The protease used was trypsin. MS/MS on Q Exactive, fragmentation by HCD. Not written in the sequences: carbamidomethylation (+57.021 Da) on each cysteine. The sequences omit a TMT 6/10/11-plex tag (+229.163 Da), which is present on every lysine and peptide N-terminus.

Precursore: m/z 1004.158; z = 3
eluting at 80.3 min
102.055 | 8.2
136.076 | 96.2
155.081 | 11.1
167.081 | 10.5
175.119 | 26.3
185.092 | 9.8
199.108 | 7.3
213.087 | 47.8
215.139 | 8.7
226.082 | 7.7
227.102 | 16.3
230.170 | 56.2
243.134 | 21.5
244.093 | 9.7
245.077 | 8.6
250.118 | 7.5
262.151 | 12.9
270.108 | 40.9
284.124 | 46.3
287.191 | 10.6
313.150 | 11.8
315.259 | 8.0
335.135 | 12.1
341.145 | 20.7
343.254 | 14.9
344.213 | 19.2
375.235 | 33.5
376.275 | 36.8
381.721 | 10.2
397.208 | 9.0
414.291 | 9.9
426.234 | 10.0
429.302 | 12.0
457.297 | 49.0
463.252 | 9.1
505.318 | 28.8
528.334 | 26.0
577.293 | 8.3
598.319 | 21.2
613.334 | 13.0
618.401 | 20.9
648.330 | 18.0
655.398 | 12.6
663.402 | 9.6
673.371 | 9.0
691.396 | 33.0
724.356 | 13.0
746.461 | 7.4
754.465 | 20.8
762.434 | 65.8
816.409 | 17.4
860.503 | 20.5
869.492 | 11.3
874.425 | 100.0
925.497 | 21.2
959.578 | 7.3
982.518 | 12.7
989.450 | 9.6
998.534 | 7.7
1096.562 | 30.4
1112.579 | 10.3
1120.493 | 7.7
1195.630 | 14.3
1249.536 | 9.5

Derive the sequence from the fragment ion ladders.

The neutral mass of the precursor (m/z 1004.158, 3+) is 3009.452 Da.

Reading the y ions from the C-terminus, with water plus a proton (19.018) as the start:
y1 175.119: +156.101 = R
y2 262.151: +87.032 = S
y3 375.235: +113.084 = L/I
y5 577.293: +202.058 = a gap that may be A + M, or D + S (this step gives no order)
y6 648.330: +71.037 = A
y8 874.425: +226.095 = a gap that may be E + P (this step gives no order)
y9 989.450: +115.025 = D
y10 1120.493: +131.043 = M
y11 1249.536: +129.043 = E
From the final y ion to the full peptide (MH+): 1760.92 = a gap, not read here

Beginning at a proton (1.007), read the b ions from the N-terminus:
b1 343.254: +342.247 = L/I with the terminal +229.16
b2 414.291: +71.037 = A
b3 528.334: +114.043 = N
b4 691.396: +163.062 = Y
b5 762.434: +71.038 = A
b6 925.497: +163.063 = Y
b7 982.518: +57.021 = G
b8 1096.562: +114.044 = N
b9 1195.630: +99.068 = V

Joining the ladders at b 1195.630 and y 1249.536: 566.30 = a gap, not read here

These singly charged ions give only part of the sequence: LANYAYGNV{566.30}EMD{226.095}A{202.058}LSR. Leu and Ile weigh the same, so both are written L.

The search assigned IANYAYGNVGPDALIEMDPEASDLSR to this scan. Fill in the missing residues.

- GPDALI: calculated 566.306, observed 566.30
- PE: calculated 226.095, observed 226.095
- SD: calculated 202.059, observed 202.058
The whole peptide comes to 3009.459 Da, against 3009.452 measured.

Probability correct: 0.99
Fragment assignments:
175.12	y1
262.15	y2
375.24	y3
577.29	y5
648.33	y6
874.43	y8
989.45	y9
1120.49	y10
1249.54	y11
343.25	b1
414.29	b2
528.33	b3
691.40	b4
762.43	b5
925.50	b6
982.52	b7
1096.56	b8
1195.63	b9
315.26	a1
663.40	a4
155.08	internal GP
185.09	internal PD-CO
199.11	internal PE-CO
213.09	internal PD
215.14	internal IE-CO
227.10	internal PE
243.13	internal IE
270.11	internal GPD
284.12	internal PDA
335.14	internal YGN
341.15	internal GPDA
397.21	internal PDAL
102.06	immonium E
136.08	immonium Y
230.17	tag ion